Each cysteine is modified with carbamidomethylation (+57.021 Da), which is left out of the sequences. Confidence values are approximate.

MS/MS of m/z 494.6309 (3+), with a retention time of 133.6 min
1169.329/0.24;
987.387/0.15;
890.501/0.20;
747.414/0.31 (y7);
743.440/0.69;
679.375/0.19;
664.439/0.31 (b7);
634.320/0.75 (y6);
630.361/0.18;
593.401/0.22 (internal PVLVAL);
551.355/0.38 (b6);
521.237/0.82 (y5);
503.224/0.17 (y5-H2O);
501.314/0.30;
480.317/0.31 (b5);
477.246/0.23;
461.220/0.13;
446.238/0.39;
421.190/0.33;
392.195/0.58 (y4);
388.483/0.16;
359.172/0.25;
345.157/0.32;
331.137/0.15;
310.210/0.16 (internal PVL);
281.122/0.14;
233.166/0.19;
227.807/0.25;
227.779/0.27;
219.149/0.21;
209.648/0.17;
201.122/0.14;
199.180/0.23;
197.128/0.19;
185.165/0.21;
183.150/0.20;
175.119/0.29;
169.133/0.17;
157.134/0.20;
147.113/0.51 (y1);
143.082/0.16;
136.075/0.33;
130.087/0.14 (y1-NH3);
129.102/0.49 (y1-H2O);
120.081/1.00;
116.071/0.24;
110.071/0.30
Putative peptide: APVLVALALIEGGMK (99%)
Modified residues: none; Molecular formula: C68H120N16O18S; Monoisotopic mass: 1480.8687 Da; Intensity explained: 37%; Bond coverage: 8 of 14; Observed mass: 1480.871 Da; Order taken from the database: A1-V5, G12-M14

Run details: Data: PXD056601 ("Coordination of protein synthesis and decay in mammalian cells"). Source species: Mus musculus. Digestion: trypsin. MS2 spectra: HCD, acquired on Orbitrap Exploris 480.